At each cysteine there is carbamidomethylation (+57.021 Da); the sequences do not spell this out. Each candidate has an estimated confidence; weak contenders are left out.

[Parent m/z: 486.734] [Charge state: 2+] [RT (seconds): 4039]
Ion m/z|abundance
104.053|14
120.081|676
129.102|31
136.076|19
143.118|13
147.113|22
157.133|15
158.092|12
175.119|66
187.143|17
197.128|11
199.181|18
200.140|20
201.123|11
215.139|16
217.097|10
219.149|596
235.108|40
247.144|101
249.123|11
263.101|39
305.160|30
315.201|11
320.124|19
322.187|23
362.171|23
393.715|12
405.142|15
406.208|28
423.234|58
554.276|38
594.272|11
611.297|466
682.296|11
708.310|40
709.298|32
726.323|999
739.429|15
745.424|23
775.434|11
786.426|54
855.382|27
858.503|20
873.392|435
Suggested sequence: VFDGMTFR
How sure: 0.99
Other possibilities: -
PTMs: none | Intensity explained: 91% | Bond coverage: 7 of 7 | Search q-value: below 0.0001 | Measured neutral mass: 971.453 Da | Order not fixed by the main ion series: none
Ions assigned:
m/z 175.12: y1
m/z 322.19: y2
m/z 423.23: y3
m/z 554.28: y4
m/z 611.30: y5
m/z 726.32: y6
m/z 873.39: y7
m/z 247.14: b2
m/z 362.17: b3
m/z 158.09: y1-NH3
m/z 305.16: y2-NH3
m/z 406.21: y3-NH3
m/z 594.27: y5-NH3
m/z 708.31: y6-H2O
m/z 709.30: y6-NH3
m/z 855.38: y7-H2O
m/z 219.15: a2
m/z 235.11: internal FD-CO
m/z 249.12: internal TF
m/z 263.10: internal FD
m/z 320.12: internal FDG
m/z 405.14: internal DGMT
m/z 104.05: imm M
m/z 120.08: imm F

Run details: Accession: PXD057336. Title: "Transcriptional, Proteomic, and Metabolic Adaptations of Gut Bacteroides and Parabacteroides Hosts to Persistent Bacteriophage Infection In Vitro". Protease used: trypsin. Fragmentation was carried out by HCD, with Orbitrap Exploris 480 as the instrument.